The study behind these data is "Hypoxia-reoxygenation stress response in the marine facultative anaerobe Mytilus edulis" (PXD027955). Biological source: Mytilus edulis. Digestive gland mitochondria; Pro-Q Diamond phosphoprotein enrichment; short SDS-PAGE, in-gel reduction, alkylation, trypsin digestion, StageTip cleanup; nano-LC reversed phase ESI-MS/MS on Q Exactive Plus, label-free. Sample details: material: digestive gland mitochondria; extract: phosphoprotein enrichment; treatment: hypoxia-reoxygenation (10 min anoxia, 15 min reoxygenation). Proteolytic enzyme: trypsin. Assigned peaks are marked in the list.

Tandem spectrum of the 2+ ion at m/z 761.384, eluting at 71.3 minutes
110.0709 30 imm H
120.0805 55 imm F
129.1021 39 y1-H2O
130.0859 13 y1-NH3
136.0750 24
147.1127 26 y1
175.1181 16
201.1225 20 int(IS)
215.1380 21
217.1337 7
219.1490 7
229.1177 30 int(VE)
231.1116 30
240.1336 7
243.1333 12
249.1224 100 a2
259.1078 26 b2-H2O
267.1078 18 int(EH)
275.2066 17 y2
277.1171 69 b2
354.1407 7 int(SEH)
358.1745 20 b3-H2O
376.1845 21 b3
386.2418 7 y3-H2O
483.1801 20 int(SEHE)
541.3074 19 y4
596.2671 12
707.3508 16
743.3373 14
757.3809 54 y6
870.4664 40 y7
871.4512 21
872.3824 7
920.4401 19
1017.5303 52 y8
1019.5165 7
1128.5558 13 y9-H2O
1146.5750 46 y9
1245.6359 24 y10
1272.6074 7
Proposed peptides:
1. EFVEFISEHEKK (confidence 0.99)
PTMs: none
Chemical formula: C70H104N16O22
Calculated monoisotopic mass: 1520.7511 Da
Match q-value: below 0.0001